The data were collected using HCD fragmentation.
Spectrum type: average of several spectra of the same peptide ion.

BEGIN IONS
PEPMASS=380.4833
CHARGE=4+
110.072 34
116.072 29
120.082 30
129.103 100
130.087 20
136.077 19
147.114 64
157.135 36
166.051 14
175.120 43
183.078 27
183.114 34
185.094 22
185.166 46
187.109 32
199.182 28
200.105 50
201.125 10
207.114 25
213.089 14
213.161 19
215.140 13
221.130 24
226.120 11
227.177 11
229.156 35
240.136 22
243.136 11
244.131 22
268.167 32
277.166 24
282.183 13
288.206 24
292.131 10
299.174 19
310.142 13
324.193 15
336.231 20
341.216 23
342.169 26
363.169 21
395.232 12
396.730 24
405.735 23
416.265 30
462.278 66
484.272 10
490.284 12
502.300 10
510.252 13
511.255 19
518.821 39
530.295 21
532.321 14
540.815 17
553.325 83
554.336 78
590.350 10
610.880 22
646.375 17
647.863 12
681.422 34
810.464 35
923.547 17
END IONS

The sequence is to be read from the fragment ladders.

The precursor at m/z 380.4833 with charge 4+ has a neutral mass of 1517.904 Da.

y series read C-terminus first; origin at water plus a proton (19.018):
y1 175.120: +156.102 = R
y2 288.206: +113.086 = L/I
y3 416.265: +128.059 = Q
y4 553.325: +137.060 = H
y5 681.422: +128.097 = K
y6 810.464: +129.042 = E
y7 923.547: +113.083 = L/I
Difference between MH+ and the last y ion: 595.36 = an unassigned stretch

b series, reading in from the N-terminus, initial value a proton (1.007):
b2 200.105: +199.098 = tentatively A + Q, order unknown
b3 299.174: +99.069 = V

b 299.174 plus y 923.547 differs from the neutral mass plus two protons by 297.20 = an unassigned stretch

Together the steps give [199.098]V[297.20]LEKHQLR, with each open stretch written as its mass. Read L as L or I.

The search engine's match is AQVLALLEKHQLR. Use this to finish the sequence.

199.098: AQ, 199.096 by calculation
297.20: LAL, 297.205 by calculation
Total: 1517.904 Da calculated, 1517.904 Da from the precursor.

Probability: 99%
Interpreted peaks:
ion	m/z
y(1)	175.120
y(2)	288.206
y(3)	416.265
y(4)	553.325
y(4) 2+	277.166
y(5)	681.422
y(5) 2+	341.216
y(6)	810.464
y(6) 2+	405.735
y(7)	923.547
y(7) 2+	462.278
y(8) 2+	518.821
y(9) 2+	554.336
y(10) 2+	610.880
b(2)	200.105
b(3)	299.174
y(6)-H2O 2+	396.730
b(2)-NH3	183.078
b(4)-NH3	395.232
internal-VL-CO	185.166
internal-LL-CO	199.182
internal-VL	213.161
internal-LE-CO	215.140
internal-LL	227.177
internal-LE	243.136
Imm-H	110.072